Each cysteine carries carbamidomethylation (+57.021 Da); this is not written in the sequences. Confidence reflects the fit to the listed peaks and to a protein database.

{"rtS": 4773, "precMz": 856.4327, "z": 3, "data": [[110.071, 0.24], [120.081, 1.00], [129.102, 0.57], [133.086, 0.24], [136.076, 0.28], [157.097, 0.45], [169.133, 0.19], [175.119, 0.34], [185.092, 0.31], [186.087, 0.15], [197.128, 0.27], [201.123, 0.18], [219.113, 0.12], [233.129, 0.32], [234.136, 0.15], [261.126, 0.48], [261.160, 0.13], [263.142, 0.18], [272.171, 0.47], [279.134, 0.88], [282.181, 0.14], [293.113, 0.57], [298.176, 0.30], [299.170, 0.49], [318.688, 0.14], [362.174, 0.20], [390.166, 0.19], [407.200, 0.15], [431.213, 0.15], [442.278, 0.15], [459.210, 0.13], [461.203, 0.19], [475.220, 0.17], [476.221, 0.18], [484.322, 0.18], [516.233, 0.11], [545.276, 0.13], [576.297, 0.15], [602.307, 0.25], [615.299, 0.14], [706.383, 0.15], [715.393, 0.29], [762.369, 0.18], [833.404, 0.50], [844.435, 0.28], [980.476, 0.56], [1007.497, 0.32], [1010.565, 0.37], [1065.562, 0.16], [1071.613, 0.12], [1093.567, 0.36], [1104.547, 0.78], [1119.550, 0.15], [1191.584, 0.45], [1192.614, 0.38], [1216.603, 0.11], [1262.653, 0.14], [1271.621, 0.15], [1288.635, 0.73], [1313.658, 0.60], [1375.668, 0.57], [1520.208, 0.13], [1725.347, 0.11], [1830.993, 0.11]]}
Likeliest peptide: PSHHGVFAFLVSPSPYELCAVPR
Chance of being right: 0.99
Modifications: only the fixed ones
Molecular formula: C119H175N31O31S
Calculated mass: 2566.2791 Da
Error: -1.1 ppm
Share of listed intensity explained: 60%
Bond coverage: 19 of 22
Species: Homo sapiens
Observed mass: 2566.276 Da
Order taken from the database: P1-S2, A20-V21
Ions assigned:
ion	m/z
imm. H	110.071
imm. F	120.081
imm. Y	136.076
a2	157.097
internal VP-28	169.133
y1	175.119
b2	185.092
internal VP	197.128
internal FA	219.113
internal FL	261.160
y2	272.171
internal YE	293.113
internal PYE	390.166
a4	431.213
y4	442.278
b4	459.210
b5	516.233
y5	602.307
b6	615.299
y6	715.393
b7	762.369
b8	833.404
y7	844.435
b9	980.476
y8	1007.497
a10	1065.562
b10	1093.567
y9	1104.547
y10	1191.584
b11	1192.614
y11-17	1271.621
y11	1288.635
y12	1375.668

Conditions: The sample derives from Homo sapiens. Sample conditions: clinical group: histologically normal; time: adult; material: liver; extract: basic reversed-phase peptide fractionation; method: basic reversed-phase fractionation, LTQ Orbitrap Elite; fraction: 12. Protease: trypsin. For these spectra the fragmentation method was HCD.